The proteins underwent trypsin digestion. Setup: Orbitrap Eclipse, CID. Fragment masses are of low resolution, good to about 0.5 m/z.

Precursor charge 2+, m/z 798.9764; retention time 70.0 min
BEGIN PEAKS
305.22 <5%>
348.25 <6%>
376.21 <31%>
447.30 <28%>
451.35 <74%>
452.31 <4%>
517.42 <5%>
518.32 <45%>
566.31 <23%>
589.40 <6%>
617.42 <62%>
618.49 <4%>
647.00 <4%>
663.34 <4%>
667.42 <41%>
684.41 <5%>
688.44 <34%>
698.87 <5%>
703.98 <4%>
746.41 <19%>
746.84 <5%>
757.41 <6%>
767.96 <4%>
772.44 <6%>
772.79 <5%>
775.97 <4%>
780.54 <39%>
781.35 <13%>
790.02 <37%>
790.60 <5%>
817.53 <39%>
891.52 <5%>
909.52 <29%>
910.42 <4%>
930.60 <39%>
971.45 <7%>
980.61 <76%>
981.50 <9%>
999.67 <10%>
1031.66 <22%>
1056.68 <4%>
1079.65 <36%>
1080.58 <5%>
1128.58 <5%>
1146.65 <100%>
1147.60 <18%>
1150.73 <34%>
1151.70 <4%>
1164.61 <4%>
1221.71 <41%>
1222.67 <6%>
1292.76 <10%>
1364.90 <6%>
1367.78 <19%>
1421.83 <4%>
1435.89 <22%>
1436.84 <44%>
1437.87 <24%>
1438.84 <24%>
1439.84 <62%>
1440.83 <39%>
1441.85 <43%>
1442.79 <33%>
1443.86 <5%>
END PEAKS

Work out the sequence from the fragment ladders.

The precursor sits at m/z 798.9764 with charge 2+, so the neutral mass is 1595.938 Da.

y ladder, starting at 19.018 for water plus a proton, read from the C-terminus:
y1 451.35: +432.33 = K(+304.21)
y2 566.31: +114.96 = D
y3 667.42: +101.11 = T
y4 780.54: +113.12 = L/I
y5 909.52: +128.98 = E
y6 980.61: +71.09 = A
y7 1079.65: +99.04 = V
y8 1150.73: +71.08 = A
y9 1221.71: +70.98 = A
What remains between the final y ion and the whole peptide (MH+)? 375.24 = A with the terminal +304.21

We read the b series from the N-terminus, starting from a proton (1.007):
b1 376.21: +375.20 = A with the terminal +304.21
b2 447.30: +71.09 = A
b3 518.32: +71.02 = A
b4 617.42: +99.10 = V
b5 688.44: +71.02 = A
b6 817.53: +129.09 = E
b7 930.60: +113.07 = L/I
b8 1031.66: +101.06 = T
b9 1146.65: +114.99 = D
What is left from the last b ion to MH+ less water: 432.28 = K(+304.21)

The peptide [+304.2071]-AAAVAELTDK[+304.2071] is the match, with a theoretical mass of 1595.938 Da. Telling L from I takes more than these masses.

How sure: 0.99
Fragment assignments: 1146.65 b9, 980.61 y6, 451.35 y1, 617.42 b4, 518.32 b3, 1221.71 y9, 667.42 y3, 930.60 b7, 817.53 b6, 780.54 y4, 790.02 parent-H2O 2+, 1079.65 y7, 1150.73 y8, 688.44 b5, 376.21 b1, 909.52 y5, 447.30 b2, 566.31 y2, 1031.66 b8, 1147.60 b9 13C, 781.35 y4 13C, 981.50 y6 13C, 589.40 a4, 1222.67 y9 13C, 348.25 a1, 1080.58 y7 13C, 891.52 y5-H2O, 1128.58 b9-H2O, 910.42 y5 13C, 618.49 b4 13C, 1151.70 y8 13C, 452.31 y1 13C